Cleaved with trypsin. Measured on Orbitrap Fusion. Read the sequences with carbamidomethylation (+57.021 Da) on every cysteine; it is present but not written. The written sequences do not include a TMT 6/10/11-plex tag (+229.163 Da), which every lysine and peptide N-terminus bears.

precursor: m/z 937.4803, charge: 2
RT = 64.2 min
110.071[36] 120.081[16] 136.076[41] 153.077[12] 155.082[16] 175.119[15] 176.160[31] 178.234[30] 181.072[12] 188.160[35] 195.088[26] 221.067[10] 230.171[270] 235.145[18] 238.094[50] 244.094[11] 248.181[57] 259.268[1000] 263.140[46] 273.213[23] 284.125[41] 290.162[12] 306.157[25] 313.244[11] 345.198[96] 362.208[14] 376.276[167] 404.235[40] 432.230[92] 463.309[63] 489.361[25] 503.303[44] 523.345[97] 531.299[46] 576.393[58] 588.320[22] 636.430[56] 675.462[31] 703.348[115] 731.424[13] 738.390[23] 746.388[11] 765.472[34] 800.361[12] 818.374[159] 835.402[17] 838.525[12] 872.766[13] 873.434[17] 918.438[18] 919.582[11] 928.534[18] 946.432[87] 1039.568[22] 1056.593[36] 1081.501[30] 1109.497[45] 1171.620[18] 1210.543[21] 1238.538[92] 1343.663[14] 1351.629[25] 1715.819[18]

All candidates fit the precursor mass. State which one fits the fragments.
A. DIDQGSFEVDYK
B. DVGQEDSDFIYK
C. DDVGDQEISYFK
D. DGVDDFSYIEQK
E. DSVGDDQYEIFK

Candidate E: DSVGDDQYEIFK.

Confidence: 99%
Identified fragments: 120.081 -> imm. F, 136.076 -> imm. Y, 230.171 -> cleaved tag, 345.198 -> b1+, 376.276 -> y1+, 404.235 -> a2+, 432.230 -> b2+, 503.303 -> a3+, 523.345 -> y2+, 531.299 -> b3+, 588.320 -> b4+, 636.430 -> y3+, 703.348 -> b5+, 765.472 -> y4+, 800.361 -> b6-H2O+, 818.374 -> b6+, 918.438 -> a7+, 928.534 -> y5+, 946.432 -> b7+, 1039.568 -> y6-NH3+, 1056.593 -> y6+, 1081.501 -> a8+, 1109.497 -> b8+, 1171.620 -> y7+, 1210.543 -> a9+, 1238.538 -> b9+, 1343.663 -> y9+, 1351.629 -> b10+